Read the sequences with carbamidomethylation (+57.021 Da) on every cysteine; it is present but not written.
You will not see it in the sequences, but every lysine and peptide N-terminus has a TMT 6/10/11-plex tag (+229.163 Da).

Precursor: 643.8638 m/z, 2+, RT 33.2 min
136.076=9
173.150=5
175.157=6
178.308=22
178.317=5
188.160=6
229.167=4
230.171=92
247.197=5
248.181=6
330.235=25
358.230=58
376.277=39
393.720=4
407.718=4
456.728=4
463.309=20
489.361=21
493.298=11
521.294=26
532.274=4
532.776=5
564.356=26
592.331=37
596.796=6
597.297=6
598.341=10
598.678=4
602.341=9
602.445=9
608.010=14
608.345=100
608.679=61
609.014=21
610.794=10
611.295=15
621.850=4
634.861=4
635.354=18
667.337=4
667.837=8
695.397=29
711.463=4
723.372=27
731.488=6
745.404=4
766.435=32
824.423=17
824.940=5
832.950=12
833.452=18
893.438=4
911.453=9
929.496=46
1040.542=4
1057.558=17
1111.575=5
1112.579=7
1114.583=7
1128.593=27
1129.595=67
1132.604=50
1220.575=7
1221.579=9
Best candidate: QYAMTSK
Estimated probability: 0.99
Modifications: only the fixed ones | Elemental formula: C51[13C]8H97N11[15N]2O16S | Bond coverage: 6 of 6 | Measured neutral mass: 1285.713 Da | Residues whose order the peaks leave open: none
Ion assignments: y1 376.28 | y2 463.31 | y3 564.36 | y4 695.40 | y5 766.44 | y6 929.50 | b1 358.23 | b2 521.29 | b3 592.33 | b4 723.37 | b5 824.42 | b6 911.45 | b6-18 893.44 | a1 330.24 | a2 493.30 | precursor-18^2 634.86 | precursor-17^2 635.35 | imm. Y 136.08 | tag ion 230.17

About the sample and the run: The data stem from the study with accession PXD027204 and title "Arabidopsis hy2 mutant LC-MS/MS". In terms of species, the sample is from Arabidopsis thaliana. Recorded for this sample: strain: Col-4; material: seedlings; genotype: wild type; medium: half-strength Murashige and Skoog, 1% sucrose, agar; fraction: 5. Digestion protease: trypsin. The instrument in this experiment was Orbitrap Fusion Lumos; ions were fragmented by HCD.